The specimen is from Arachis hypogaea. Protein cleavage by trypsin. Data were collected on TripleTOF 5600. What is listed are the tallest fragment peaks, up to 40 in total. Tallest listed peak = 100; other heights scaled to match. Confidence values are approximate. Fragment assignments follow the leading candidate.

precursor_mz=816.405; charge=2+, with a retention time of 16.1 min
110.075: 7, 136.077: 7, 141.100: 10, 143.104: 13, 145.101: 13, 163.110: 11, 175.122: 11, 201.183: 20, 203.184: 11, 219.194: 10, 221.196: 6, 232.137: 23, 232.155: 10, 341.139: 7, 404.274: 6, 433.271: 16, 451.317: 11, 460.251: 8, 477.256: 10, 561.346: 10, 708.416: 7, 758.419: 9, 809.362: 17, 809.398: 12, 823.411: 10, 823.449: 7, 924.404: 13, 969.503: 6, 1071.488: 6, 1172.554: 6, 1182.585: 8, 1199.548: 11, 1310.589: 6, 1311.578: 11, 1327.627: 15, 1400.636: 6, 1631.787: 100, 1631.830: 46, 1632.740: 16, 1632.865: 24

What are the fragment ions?
y1 at 175.122, y2 at 232.137, y4 at 460.251, y8 at 924.404, y9 at 1071.488, y10 at 1199.548, b1 at 433.271, b4 at 823.411, b7 at 1172.554, b9 at 1400.636, p at 1631.787, immonium Y at 136.077

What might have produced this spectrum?
[+304.2054]-QQFDGYELDGR (near certain, 99%)

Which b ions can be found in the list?
b1, b4, b7 and b9.